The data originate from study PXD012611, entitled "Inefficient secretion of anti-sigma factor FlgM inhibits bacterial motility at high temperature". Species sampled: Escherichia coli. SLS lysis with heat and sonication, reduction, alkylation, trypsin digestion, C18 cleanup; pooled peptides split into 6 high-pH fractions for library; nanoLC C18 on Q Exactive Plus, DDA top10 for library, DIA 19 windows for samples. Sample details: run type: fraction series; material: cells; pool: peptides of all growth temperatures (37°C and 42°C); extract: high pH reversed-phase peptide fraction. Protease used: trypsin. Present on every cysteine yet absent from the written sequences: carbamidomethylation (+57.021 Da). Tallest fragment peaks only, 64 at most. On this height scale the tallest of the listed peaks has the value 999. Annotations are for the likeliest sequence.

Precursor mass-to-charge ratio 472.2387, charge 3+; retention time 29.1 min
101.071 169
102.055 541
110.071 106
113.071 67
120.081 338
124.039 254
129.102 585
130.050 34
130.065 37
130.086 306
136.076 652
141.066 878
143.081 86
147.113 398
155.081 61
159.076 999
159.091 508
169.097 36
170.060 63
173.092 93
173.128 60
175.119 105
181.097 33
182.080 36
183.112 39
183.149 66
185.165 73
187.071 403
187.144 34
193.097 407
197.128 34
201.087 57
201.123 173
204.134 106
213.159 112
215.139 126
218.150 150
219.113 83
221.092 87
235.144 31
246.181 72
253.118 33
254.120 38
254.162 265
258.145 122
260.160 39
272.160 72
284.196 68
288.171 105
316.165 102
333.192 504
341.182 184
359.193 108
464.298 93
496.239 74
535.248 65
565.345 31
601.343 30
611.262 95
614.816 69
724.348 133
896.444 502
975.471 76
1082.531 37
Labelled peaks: 102.055 (imm(E)); 129.102 (y1-H2O); 130.086 (y1-NH3); 147.113 (y1); 159.076 (a2); 159.091 (imm(W)); 187.071 (b2); 316.165 (y2-NH3); 333.192 (y2); 464.298 (internal PRPL); 535.248 (y4); 565.345 (internal PRPLT); 614.816 (y10^2+); 975.471 (y8); 1082.531 (b10)
Shortlist: {"GEPRPLTESDWK": "90%"}
PTMs: none
Molecular formula: C62H95N17O21
Calculated monoisotopic mass: 1413.6888 Da
Precursor error: +3.8 ppm
Share of listed intensity explained: 42%
Bond coverage: 5 of 11
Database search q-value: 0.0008
Protein: Glutathione synthetase (gshB, P58578)
Taxon: Escherichia coli
Stretches of unproven order: G1-E2, P3-R4, P5-E8, S9-D10